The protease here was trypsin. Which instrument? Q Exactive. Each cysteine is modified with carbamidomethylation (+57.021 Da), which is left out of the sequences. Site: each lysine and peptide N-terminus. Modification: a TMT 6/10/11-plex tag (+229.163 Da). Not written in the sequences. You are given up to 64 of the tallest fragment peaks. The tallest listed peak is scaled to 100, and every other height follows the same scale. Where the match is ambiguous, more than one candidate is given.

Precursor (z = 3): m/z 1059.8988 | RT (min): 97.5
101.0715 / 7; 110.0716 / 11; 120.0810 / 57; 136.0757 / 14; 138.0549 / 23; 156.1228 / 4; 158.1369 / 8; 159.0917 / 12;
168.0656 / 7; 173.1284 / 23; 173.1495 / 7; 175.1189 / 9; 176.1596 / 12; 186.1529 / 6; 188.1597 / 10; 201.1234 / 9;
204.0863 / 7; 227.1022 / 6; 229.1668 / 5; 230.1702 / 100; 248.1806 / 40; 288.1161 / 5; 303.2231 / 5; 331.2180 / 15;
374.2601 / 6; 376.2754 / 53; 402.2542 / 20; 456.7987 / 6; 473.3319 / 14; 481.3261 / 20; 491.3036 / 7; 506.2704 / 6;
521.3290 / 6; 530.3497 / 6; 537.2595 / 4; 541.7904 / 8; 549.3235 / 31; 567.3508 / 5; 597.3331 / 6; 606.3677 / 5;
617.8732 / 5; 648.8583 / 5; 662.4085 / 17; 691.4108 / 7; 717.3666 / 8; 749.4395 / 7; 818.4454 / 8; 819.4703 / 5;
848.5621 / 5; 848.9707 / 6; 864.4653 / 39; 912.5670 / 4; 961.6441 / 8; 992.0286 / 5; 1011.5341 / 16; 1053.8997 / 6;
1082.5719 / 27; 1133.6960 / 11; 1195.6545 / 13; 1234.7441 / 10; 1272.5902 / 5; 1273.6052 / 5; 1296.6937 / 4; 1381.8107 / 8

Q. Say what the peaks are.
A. y1 (376.28) | y2 (491.30) | y3 (848.56) | y4 (961.64) | y4++ (481.33) | y6 (1133.70) | y6++ (567.35) | y7 (1234.74) | y7++ (617.87) | y8 (1381.81) | y8++ (691.41) | y14++ (992.03) | b1 (331.22) | b2 (402.25) | b3 (549.32) | b4 (662.41) | b5 (749.44) | b6 (864.47) | b7 (1011.53) | b8 (1082.57) | b9 (1195.65) | b10 (1296.69) | a1 (303.22) | a2 (374.26) | a3 (521.33) | precursor-H2O+++ (1053.90) | int IS-CO (173.13) | int IS (201.12) | imm F (120.08) | whole tag (230.17)

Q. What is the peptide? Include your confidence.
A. TAFISDFAITADENAFTGDIKDK (0.99)